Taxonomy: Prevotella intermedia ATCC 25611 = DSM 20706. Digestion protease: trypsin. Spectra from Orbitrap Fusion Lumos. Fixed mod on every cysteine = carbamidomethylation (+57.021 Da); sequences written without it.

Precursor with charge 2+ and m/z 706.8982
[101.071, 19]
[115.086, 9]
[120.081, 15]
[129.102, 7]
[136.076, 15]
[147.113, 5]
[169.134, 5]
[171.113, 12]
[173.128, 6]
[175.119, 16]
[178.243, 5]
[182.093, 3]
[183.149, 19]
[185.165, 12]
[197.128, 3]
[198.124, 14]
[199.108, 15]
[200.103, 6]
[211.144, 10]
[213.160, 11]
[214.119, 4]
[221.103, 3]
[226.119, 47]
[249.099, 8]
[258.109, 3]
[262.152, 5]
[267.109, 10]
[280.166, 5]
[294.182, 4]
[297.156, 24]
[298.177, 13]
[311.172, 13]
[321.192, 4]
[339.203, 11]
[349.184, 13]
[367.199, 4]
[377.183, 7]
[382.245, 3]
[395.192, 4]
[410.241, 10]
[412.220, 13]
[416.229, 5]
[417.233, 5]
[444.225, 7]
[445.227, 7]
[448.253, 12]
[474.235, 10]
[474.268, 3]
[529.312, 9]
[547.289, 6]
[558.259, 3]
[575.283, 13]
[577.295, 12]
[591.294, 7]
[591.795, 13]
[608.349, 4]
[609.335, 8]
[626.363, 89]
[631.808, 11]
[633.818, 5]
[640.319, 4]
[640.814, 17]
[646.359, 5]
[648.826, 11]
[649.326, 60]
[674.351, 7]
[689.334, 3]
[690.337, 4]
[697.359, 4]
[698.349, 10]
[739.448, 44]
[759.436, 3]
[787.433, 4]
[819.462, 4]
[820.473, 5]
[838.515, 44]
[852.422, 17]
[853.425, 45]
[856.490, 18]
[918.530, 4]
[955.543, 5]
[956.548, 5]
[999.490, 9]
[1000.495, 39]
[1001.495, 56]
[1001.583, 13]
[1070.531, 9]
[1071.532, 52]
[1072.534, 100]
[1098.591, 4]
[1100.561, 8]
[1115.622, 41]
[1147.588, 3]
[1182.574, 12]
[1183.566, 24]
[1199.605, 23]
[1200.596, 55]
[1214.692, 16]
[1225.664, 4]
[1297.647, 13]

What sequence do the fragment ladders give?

Precursor m/z 706.8982 at 2+ works out to 1411.782 Da neutral mass.

With water plus a proton (19.018) as the starting point, the y ladder from the C-terminus reads:
y1 175.119: +156.101 = R
y2 262.152: +87.033 = S
y? 529.312: +267.160 = an unassigned stretch
y? 626.363: +97.051 = P
y? 739.448: +113.085 = L/I
y? 838.515: +99.067 = V
y? 1001.583: +163.068 = Y
y? 1115.622: +114.039 = N
y? 1214.692: +99.070 = V
Whole peptide (MH+) minus the last y ion: 198.10 = a mass that would fit P + T

b series | from N-terminus | start H+ (1.007):
b2 199.108: +198.101 = a mass that would fit P + T
b3 298.177: +99.069 = V
b4 412.220: +114.043 = N
b5 575.283: +163.063 = Y
b6 674.351: +99.068 = V
b7 787.433: +113.082 = L/I

These steps get as far as [198.101]VNYVLP[267.160]SR, leaving the gaps open. Mass does not tell L from I, so L stands for either.

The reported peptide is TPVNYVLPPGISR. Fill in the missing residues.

The gap of 198.101 is TP, calculated 198.100.
The gap of 267.160 is PGI, calculated 267.158.
Peptide mass: 1411.782 Da (calculated).

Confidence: 0.99
Ions assigned: 175.119: y1; 262.152: y2; 529.312: y5; 626.363: y6; 739.448: y7; 838.515: y8; 1001.583: y9; 1115.622: y10; 1214.692: y11; 199.108: b2; 298.177: b3; 412.220: b4; 575.283: b5; 674.351: b6; 787.433: b7; 608.349: y6-18; 609.335: y6-17; 1098.591: y10-17; 280.166: b3-18; 395.192: b4-17; 558.259: b5-17; 171.113: a2; 547.289: a5; 646.359: a6; 311.172: internal PVN; 377.183: internal VNY; 474.235: internal PVNY; 136.076: immonium Y
Looks chimeric with: IVVDEPSVVALDR/2 at m/z 706.39, with 213.160: b2; 474.268: y4; 759.436: y7; 856.490: y8; 1100.561: y10